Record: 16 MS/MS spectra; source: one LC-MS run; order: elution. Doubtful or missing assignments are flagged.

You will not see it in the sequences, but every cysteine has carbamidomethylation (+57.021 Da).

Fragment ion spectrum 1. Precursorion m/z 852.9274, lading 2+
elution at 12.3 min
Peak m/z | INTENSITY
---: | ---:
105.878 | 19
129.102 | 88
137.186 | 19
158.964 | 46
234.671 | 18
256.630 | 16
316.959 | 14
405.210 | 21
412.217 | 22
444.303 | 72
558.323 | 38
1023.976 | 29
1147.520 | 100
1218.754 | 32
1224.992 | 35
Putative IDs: {"KAETKPEQTESASNGK": "toss-up"}
Fragment annotation: 129.102 (y1-H2O) | 405.210 (y4) | 412.217 (b4-H2O) | 558.323 (b5) | 1147.520 (y11)

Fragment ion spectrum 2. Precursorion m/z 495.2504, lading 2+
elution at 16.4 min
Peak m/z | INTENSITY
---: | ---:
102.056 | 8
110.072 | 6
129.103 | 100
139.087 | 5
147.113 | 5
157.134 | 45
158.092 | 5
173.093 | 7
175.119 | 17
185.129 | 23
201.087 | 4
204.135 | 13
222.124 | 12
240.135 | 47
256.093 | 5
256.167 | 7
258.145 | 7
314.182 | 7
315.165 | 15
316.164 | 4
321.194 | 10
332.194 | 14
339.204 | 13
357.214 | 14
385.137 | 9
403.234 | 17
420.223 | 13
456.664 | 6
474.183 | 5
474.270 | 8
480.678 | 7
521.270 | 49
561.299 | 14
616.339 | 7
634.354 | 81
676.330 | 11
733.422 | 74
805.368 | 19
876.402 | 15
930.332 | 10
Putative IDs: {"LAEDSAAQGK": "near certain"}
Formula: C40H68N12O17; Precursor mass error: +3.7 ppm; Matched intensity: 43%
Fragment annotation: 102.056 (E immonium) | 129.103 (y1-H2O) | 147.113 (y1) | 157.134 (a2) | 185.129 (b2) | 204.135 (y2) | 314.182 (y3-H2O) | 315.165 (y3-NH3) | 332.194 (y3) | 403.234 (y4) | 474.270 (y5) | 561.299 (y6) | 676.330 (y7) | 805.368 (y8) | 876.402 (y9)

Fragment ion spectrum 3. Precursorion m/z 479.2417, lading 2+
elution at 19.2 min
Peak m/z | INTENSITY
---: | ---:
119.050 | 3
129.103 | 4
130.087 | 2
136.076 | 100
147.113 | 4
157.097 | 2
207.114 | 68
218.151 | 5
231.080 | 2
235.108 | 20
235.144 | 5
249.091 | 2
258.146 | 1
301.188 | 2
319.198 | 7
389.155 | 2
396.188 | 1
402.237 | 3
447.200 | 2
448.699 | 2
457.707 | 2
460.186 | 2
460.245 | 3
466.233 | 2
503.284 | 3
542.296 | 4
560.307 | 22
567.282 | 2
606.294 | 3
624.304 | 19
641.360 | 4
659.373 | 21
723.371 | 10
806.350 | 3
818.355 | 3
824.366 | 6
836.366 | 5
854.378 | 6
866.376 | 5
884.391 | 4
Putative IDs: {"AYVGTM(ox)TAK": "near certain"}
Formula: C41H68N10O14S; Precursor mass error: +5.4 ppm; Matched intensity: 83%; Protein: Flagellin (HMPREF9195_01236, A0AA87NQR5)
Fragment annotation: 129.103 (y1-H2O) | 130.087 (y1-NH3) | 136.076 (Y immonium) | 147.113 (y1) | 157.097 (internal-VG) | 207.114 (a2) | 218.151 (y2) | 231.080 (internal-TM(ox)-H2O) | 235.108 (b2) | 249.091 (internal-TM(ox)) | 258.146 (internal-VGT) | 301.188 (y3-H2O) | 319.198 (y3) | 402.237 (y4-CH4SO) | 466.233 (y4) | 503.284 (y5-CH4SO) | 560.307 (y6-CH4SO) | 567.282 (y5) | 606.294 (y6-H2O) | 624.304 (y6) | 659.373 (y7-CH4SO) | 723.371 (y7)

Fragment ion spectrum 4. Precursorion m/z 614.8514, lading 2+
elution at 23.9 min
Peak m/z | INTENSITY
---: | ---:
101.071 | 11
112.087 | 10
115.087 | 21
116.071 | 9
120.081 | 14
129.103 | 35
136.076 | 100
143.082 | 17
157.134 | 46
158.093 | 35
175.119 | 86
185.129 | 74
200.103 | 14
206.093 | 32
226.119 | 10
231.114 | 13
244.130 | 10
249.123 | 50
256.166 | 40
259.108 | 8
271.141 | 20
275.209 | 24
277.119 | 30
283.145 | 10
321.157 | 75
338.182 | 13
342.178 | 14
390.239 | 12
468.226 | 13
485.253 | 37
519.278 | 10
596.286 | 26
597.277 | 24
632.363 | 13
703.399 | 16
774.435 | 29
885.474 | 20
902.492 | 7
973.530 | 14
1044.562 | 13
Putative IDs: {"LAAAQAAIEDKK": "near certain"}
Formula: C53H93N15O18; Precursor mass error: +4.8 ppm; Matched intensity: 38%; Protein: Pyruvate, phosphate dikinase (HMPREF9195_01459, A0AA87NQM2)
Fragment annotation: 101.071 (Q immonium) | 129.103 (y1-H2O) | 157.134 (a2) | 185.129 (b2) | 256.166 (b3) | 271.141 (internal-AAQ) | 275.209 (y2) | 342.178 (internal-AAAQ) | 390.239 (y3) | 519.278 (y4) | 632.363 (y5) | 703.399 (y6) | 774.435 (y7) | 885.474 (y8-NH3) | 902.492 (y8) | 973.530 (y9) | 1044.562 (y10)

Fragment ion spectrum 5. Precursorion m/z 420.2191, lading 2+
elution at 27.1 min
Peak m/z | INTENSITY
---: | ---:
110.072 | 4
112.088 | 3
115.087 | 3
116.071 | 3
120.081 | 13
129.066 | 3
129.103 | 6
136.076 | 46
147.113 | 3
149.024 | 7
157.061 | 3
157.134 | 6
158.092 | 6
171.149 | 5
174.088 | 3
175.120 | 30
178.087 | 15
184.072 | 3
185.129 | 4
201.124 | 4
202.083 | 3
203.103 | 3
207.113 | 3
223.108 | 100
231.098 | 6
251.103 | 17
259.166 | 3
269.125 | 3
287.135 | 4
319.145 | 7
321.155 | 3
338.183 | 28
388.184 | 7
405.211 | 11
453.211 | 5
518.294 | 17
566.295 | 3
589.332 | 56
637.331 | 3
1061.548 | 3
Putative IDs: {"SYALTER": "near certain"}
Formula: C36H58N10O13; Precursor mass error: +6.1 ppm; Matched intensity: 70%; Protein: Phosphoenolpyruvate synthase (HMPREF9195_01206, A0AA87NR05)
Fragment annotation: 112.088 (R-NH3 immonium) | 136.076 (Y immonium) | 157.134 (internal-AL-CO) | 158.092 (y1-NH3) | 175.120 (y1) | 185.129 (internal-AL) | 203.103 (internal-TE-CO) | 223.108 (a2) | 231.098 (internal-TE) | 251.103 (b2) | 287.135 (y2-NH3) | 388.184 (y3-NH3) | 405.211 (y3) | 518.294 (y4) | 589.332 (y5)

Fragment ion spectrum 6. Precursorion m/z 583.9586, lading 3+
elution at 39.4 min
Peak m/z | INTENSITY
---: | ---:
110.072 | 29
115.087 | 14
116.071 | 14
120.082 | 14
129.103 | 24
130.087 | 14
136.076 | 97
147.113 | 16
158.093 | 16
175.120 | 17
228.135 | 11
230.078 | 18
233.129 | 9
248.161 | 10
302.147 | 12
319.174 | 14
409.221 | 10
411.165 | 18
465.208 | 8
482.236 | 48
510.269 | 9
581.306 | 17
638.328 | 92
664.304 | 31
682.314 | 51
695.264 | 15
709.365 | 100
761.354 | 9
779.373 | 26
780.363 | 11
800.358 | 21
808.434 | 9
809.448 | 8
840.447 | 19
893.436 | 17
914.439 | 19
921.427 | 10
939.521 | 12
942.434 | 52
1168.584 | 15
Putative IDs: {"GTLHTGDPYVAGVYSGR": "near certain"}
Formula: C77H116N22O25; Precursor mass error: +3.3 ppm; Matched intensity: 73%; Protein: Translation initiation factor IF-2 (infB, A0AA87TFZ0)
Fragment annotation: 110.072 (H immonium) | 136.076 (Y immonium) | 158.093 (y1-NH3) | 175.120 (y1) | 228.135 (internal-VAG) | 302.147 (y3-NH3) | 319.174 (y3) | 409.221 (b4) | 411.165 (internal-HTGD) | 465.208 (y4-NH3) | 482.236 (y4) | 510.269 (b5) | 581.306 (y5) | 638.328 (y6) | 664.304 (b7-H2O) | 682.314 (b7) | 709.365 (y7) | 761.354 (b8-H2O) | 779.373 (b8) | 808.434 (y8) | 914.439 (a9) | 942.434 (b9)

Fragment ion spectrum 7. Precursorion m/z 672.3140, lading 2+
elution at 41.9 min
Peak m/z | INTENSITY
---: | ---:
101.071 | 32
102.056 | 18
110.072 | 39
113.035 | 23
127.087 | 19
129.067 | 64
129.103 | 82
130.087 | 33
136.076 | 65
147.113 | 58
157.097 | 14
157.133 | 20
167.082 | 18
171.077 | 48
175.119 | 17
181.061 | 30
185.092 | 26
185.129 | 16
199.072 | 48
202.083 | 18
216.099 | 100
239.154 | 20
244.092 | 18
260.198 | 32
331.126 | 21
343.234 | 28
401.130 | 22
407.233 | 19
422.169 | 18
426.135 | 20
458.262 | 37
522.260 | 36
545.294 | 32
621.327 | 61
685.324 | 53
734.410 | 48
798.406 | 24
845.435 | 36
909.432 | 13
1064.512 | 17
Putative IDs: {"TNSDQLYDM(ox)LK": "near certain"}
Formula: C56H90N14O22S; Precursor mass error: +4.4 ppm; Matched intensity: 62%; Protein: Adenosine deaminase domain-containing protein (HMPREF9195_00683, A0AA87NSR2)
Fragment annotation: 101.071 (Q immonium) | 129.103 (y1-H2O) | 130.087 (y1-NH3) | 136.076 (Y immonium) | 147.113 (y1) | 199.072 (b2-NH3) | 216.099 (b2) | 260.198 (y2) | 331.126 (internal-SDQ) | 343.234 (y3-CH4SO) | 401.130 (b4-NH3) | 407.233 (y3) | 426.135 (internal-YDM(ox)) | 458.262 (y4-CH4SO) | 522.260 (y4) | 621.327 (y5-CH4SO) | 685.324 (y5) | 734.410 (y6-CH4SO) | 798.406 (y6) | 909.432 (y7-NH3)

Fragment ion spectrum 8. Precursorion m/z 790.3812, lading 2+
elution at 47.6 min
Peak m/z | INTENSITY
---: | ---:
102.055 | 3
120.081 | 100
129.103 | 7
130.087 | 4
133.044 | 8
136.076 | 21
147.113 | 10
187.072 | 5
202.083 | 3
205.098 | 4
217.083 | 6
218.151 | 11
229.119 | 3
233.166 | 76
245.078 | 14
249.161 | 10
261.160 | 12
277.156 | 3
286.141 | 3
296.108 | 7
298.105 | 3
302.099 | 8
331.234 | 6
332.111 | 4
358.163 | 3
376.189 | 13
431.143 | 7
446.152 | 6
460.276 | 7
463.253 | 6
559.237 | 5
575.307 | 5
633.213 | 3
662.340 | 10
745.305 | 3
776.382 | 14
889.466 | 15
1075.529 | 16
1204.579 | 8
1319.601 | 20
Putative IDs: {"FIDEGELNSDEIAK": "near certain"}
Formula: C68H106N16O27; Precursor mass error: +4.1 ppm; Matched intensity: 84%; Protein: Elongation factor G (HMPREF9195_01723, A0AA87TE98)
Fragment annotation: 102.055 (E immonium) | 120.081 (F immonium) | 129.103 (y1-H2O) | 130.087 (y1-NH3) | 147.113 (y1) | 187.072 (internal-EG) | 202.083 (internal-NS) | 217.083 (internal-DE-CO) | 218.151 (y2) | 229.119 (internal-ID) | 233.166 (a2) | 245.078 (internal-DE) | 261.160 (b2) | 302.099 (internal-DEG) | 331.234 (y3) | 332.111 (internal-SDE) | 358.163 (internal-IDE) | 376.189 (b3) | 431.143 (internal-DEGE) | 446.152 (internal-NSDE) | 460.276 (y4) | 575.307 (y5) | 662.340 (y6) | 776.382 (y7) | 889.466 (y8) | 1075.529 (y10) | 1204.579 (y11) | 1319.601 (y12)

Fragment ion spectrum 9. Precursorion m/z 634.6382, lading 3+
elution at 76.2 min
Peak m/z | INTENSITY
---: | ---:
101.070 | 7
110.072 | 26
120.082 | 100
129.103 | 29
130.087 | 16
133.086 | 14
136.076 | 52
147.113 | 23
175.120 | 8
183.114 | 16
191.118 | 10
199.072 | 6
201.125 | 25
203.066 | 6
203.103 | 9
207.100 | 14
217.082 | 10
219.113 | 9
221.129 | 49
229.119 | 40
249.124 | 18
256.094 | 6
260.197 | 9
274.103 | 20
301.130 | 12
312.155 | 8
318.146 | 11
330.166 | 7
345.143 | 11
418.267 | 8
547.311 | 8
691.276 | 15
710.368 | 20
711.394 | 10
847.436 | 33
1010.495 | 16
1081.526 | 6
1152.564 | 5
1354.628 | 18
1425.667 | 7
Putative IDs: {"IDTFASDAAYHYEGTLK": "near certain"}
Formula: C86H124N20O29; Precursor mass error: +4.4 ppm; Matched intensity: 86%; Protein: Uncharacterized protein (HMPREF9195_00473, A0AA87TFP1)
Fragment annotation: 110.072 (H immonium) | 120.082 (F immonium) | 129.103 (y1-H2O) | 130.087 (y1-NH3) | 136.076 (Y immonium) | 147.113 (y1) | 191.118 (internal-FA-CO) | 199.072 (internal-DT-H2O) | 201.125 (a2) | 203.066 (internal-SD) | 217.082 (internal-DT) | 219.113 (internal-FA) | 221.129 (internal-TF-CO) | 229.119 (b2) | 249.124 (internal-TF) | 256.094 (internal-ASD-H2O) | 260.197 (y2) | 274.103 (internal-ASD) | 301.130 (internal-YH) | 312.155 (b3-H2O) | 330.166 (b3) | 345.143 (internal-ASDA) | 418.267 (y4) | 547.311 (y5) | 710.368 (y6) | 847.436 (y7) | 1010.495 (y8) | 1081.526 (y9) | 1152.564 (y10) | 1354.628 (y12) | 1425.667 (y13)

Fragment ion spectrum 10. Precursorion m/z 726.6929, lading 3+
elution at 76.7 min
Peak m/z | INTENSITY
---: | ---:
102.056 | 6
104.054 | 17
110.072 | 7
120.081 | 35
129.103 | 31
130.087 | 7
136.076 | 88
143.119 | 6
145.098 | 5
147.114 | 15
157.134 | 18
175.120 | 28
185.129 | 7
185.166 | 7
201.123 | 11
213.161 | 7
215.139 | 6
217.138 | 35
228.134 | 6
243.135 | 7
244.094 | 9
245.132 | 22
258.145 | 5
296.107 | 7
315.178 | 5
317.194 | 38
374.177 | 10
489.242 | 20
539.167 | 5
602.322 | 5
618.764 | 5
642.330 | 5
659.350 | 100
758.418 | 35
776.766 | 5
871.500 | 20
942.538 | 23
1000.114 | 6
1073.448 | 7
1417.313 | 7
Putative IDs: {"MLELDENNNYALVGLGDAAR": "near certain"}
Formula: C92H148N26O33S; Precursor mass error: +6.7 ppm; Matched intensity: 77%; Protein: Tetratricopeptide repeat protein (HMPREF9195_00105, A0AA87NNY9)
Fragment annotation: 102.056 (E immonium) | 104.054 (M immonium) | 136.076 (Y immonium) | 157.134 (internal-AL-CO) | 175.120 (y1) | 185.129 (internal-AL) | 185.166 (internal-LV-CO) | 213.161 (internal-LV) | 215.139 (internal-LE-CO) | 217.138 (a2) | 228.134 (internal-GLG) | 243.135 (internal-LE) | 244.094 (internal-EN) | 245.132 (b2) | 317.194 (y3) | 374.177 (b3) | 489.242 (y5) | 602.322 (y6) | 642.330 (y7-NH3) | 659.350 (y7) | 758.418 (y8) | 871.500 (y9) | 942.538 (y10) | 1073.448 (b9)

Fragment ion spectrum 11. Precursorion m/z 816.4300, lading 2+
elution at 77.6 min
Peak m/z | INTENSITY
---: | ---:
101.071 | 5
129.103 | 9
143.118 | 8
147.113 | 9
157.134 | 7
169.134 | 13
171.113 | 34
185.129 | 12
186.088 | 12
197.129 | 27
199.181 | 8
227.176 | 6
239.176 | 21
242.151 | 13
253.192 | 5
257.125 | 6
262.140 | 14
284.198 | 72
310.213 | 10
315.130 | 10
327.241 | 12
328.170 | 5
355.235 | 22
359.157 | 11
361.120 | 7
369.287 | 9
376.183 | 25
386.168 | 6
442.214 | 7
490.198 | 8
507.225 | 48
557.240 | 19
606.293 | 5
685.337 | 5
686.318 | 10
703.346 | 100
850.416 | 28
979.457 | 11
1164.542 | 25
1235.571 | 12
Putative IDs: {"IGLLAGQEFPVMNDK": "near certain"}
Formula: C73H118N18O22S; Precursor mass error: +4.0 ppm; Matched intensity: 92%; Protein: ABC transporter substrate-binding protein PnrA-like domain-containing protein (HMPREF9195_01007, A0AA87NMG1)
Fragment annotation: 101.071 (Q immonium) | 129.103 (y1-H2O) | 143.118 (a2) | 147.113 (y1) | 157.134 (internal-LA-CO) | 169.134 (internal-PV-CO) | 171.113 (b2) | 185.129 (internal-LA) | 186.088 (internal-GQ) | 197.129 (internal-PV) | 199.181 (internal-LL-CO) | 227.176 (internal-LL) | 242.151 (internal-LAG) | 257.125 (internal-AGQ) | 262.140 (y2) | 284.198 (b3) | 315.130 (internal-GQE) | 328.170 (internal-PVM) | 355.235 (internal-GLLA) | 359.157 (y3-NH3) | 361.120 (internal-MND) | 376.183 (y3) | 386.168 (internal-AGQE) | 442.214 (internal-PVMN) | 490.198 (y4-NH3) | 507.225 (y4) | 557.240 (internal-PVMND) | 606.293 (y5) | 685.337 (y6-H2O) | 686.318 (y6-NH3) | 703.346 (y6) | 850.416 (y7) | 979.457 (y8) | 1164.542 (y10) | 1235.571 (y11)

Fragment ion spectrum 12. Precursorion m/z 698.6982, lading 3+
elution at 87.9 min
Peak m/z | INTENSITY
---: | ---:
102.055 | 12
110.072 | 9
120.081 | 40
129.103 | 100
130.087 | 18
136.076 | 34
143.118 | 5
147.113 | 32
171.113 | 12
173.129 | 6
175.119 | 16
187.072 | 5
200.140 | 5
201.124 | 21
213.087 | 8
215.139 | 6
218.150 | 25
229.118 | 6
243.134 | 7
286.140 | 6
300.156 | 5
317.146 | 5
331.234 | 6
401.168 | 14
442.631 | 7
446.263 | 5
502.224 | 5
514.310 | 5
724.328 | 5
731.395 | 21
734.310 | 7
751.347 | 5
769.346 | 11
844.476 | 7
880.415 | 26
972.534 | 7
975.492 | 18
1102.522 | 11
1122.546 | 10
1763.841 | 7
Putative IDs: {"ETDRYSKLEGALGIDDIAK": "near certain"}
Formula: C90H148N24O33; Precursor mass error: +4.2 ppm; Matched intensity: 79%; Protein: Alcohol dehydrogenase iron-type/glycerol dehydrogenase GldA domain-containing protein (HMPREF9195_01532, A0AA87TG55)
Fragment annotation: 102.055 (a1) | 129.103 (y1-H2O) | 130.087 (y1-NH3) | 136.076 (Y immonium) | 143.118 (internal-LG-CO) | 147.113 (y1) | 171.113 (internal-LG) | 187.072 (internal-EG) | 200.140 (y2-H2O) | 201.124 (y2-NH3) | 213.087 (b2-H2O) | 215.139 (internal-LE-CO) | 218.150 (y2) | 229.118 (internal-ID) | 243.134 (internal-LE) | 286.140 (internal-GID) | 300.156 (internal-LEG) | 331.234 (y3) | 401.168 (internal-GIDD) | 446.263 (y4) | 502.224 (b4) | 731.395 (y7) | 734.310 (b6-H2O) | 844.476 (y8) | 880.415 (b7) | 972.534 (y10) | 975.492 (b8-H2O) | 1122.546 (b9) | 1763.841 (b16)

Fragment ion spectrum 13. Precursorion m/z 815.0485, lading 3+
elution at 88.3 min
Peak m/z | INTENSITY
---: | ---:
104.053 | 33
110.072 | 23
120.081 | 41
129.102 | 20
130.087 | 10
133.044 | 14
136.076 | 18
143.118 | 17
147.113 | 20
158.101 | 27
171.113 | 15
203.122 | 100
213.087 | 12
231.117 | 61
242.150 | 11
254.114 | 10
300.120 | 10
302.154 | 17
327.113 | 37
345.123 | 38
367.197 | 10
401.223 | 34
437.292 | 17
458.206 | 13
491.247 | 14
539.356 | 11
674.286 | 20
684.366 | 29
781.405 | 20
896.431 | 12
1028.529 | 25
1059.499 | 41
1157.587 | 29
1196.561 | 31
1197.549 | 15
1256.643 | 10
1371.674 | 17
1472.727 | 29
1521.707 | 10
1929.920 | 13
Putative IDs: {"AGLESFTESPDLHYDLACVYR": "very likely"}
Formula: C108H159N27O36S; Precursor mass error: +3.1 ppm; Matched intensity: 25%; Protein: Cytochrome c-type biogenesis protein H TPR domain-containing protein (HMPREF9195_01788, A0AA87NQN6)
Fragment annotation: 110.072 (H immonium) | 120.081 (F immonium) | 133.044 (C(cam) immonium) | 136.076 (Y immonium) | 242.150 (b3) | 300.120 (internal-SPD) | 781.405 (y6) | 896.431 (y7) | 1059.499 (y8) | 1196.561 (y9) | 1521.707 (y12)
Likely co-fragmented peptide: MVIGIPSCITDVESSAVHESALK [z=3] - 147.113 (y1) | 231.117 (b2) | 401.223 (b4) | 684.366 (y6) | 1157.587 (y11) | 1256.643 (y12) | 1371.674 (y13) | 1472.727 (y14) | 1929.920 (y18)

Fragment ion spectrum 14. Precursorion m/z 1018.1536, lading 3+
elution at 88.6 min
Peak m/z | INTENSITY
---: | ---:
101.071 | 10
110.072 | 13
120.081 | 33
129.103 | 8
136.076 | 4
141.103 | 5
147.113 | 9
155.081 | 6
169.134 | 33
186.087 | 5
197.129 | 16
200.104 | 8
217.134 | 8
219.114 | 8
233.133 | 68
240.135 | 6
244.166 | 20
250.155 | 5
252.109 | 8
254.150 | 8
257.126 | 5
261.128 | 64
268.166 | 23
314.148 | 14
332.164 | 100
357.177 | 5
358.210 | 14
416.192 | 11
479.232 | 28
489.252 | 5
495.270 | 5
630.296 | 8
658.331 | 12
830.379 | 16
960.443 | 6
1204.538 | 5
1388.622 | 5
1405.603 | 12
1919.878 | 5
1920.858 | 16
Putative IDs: {"M(ox)IAFIGGAQIDPFGNVNSTCIGDYHNPK": "very likely"}
Formula: C134H202N36O42S2; Precursor mass error: +5.6 ppm; Matched intensity: 84%; Protein: Glutaconate CoA-transferase subunit B (HMPREF9195_01432, A0AA87TER8)
Fragment annotation: 101.071 (Q immonium) | 110.072 (H immonium) | 120.081 (F immonium) | 129.103 (y1-H2O) | 136.076 (Y immonium) | 147.113 (y1) | 186.087 (internal-GGA) | 197.129 (b2-CH4SO) | 200.104 (internal-AQ) | 219.114 (internal-AF) | 233.133 (a2) | 244.166 (y2) | 252.109 (internal-HN) | 257.126 (internal-GAQ) | 261.128 (b2) | 268.166 (b3-CH4SO) | 314.148 (internal-GGAQ) | 332.164 (b3) | 357.177 (internal-QID) | 358.210 (y3) | 416.192 (internal-PFGN) | 479.232 (b4) | 495.270 (y4) | 658.331 (y5) | 830.379 (y7) | 960.443 (y17++) | 1204.538 (y10) | 1405.603 (y12) | 1919.878 (y17)

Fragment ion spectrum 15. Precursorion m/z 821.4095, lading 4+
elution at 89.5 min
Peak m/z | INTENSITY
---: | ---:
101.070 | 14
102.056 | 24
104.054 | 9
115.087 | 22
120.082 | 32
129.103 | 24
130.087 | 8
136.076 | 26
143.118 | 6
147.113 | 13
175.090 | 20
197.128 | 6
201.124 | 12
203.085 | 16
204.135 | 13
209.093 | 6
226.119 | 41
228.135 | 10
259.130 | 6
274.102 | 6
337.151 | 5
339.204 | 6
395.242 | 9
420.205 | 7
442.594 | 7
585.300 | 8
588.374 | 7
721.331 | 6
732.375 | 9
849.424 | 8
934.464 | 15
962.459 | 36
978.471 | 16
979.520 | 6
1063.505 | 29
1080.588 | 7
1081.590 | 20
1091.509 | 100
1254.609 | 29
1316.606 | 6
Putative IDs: {"VAREEFTEEPQIGDTVQVYIEKTEATDGK": "very likely"}
Formula: C142H224N36O53; Precursor mass error: +4.5 ppm; Matched intensity: 78%; Protein: Cytidylate kinase (cmk, A0AA87NSD3)
Fragment annotation: 101.070 (Q immonium) | 102.056 (E immonium) | 120.082 (F immonium) | 129.103 (y1-H2O) | 130.087 (y1-NH3) | 136.076 (Y immonium) | 143.118 (a2) | 147.113 (y1) | 201.124 (internal-TV) | 204.135 (y2) | 226.119 (internal-PQ) | 228.135 (internal-VQ) | 274.102 (internal-GDT) | 339.204 (internal-PQI) | 420.205 (y4) | 585.300 (b5) | 721.331 (y7) | 732.375 (b6) | 849.424 (y8) | 934.464 (a8) | 962.459 (b8) | 978.471 (y9) | 1063.505 (a9) | 1091.509 (b9) | 1254.609 (y11) | 1316.606 (b11)

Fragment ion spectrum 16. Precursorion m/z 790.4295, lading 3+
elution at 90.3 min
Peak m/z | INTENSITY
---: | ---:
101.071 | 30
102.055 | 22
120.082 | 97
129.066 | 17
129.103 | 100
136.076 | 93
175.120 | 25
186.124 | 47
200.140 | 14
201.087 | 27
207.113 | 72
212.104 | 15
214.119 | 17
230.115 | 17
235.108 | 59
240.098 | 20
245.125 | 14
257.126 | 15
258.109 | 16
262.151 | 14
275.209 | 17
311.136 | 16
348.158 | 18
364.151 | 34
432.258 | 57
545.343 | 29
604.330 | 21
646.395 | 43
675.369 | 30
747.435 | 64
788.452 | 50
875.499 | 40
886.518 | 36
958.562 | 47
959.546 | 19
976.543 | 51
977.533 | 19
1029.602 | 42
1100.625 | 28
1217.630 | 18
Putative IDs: {"IKQDGIASAEQQAAGIIAEAEKK": "very likely"}
Formula: C101H173N29O36; Precursor mass error: +2.9 ppm; Matched intensity: 27%; Protein: V-type proton ATPase subunit E (HMPREF9195_00221, A0AA87NSX1)
Fragment annotation: 101.071 (Q immonium) | 102.055 (E immonium) | 129.103 (y1-H2O) | 275.209 (y2) | 604.330 (y5) | 675.369 (y6) | 788.452 (y7) | 958.562 (y9) | 1029.602 (y10) | 1100.625 (y11)
Likely co-fragmented peptide: YAEFFSFGTNDLTQTTLGLSR [z=3] - 175.120 (y1) | 235.108 (b2) | 262.151 (y2) | 364.151 (b3) | 432.258 (y4) | 545.343 (y5) | 747.435 (y7) | 875.499 (y8) | 976.543 (y9)

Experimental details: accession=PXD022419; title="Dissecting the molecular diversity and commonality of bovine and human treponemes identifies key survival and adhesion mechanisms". Comparative genomics of bovine digital dermatitis treponemes, human treponemes and a bovine gastrointestinal treponeme, supported by shotgun proteomics of the sequenced strains grown in routine culture. Proteomes were used to confirm expression of genes unique to bovine strains, such as the phosphate utilisation cluster and the mannuronic acid sugar pathway. Experimental condition: organism: Treponema sp. T19; material: cell pellet. Digested with trypsin. The mass spectrometer was Q Exactive.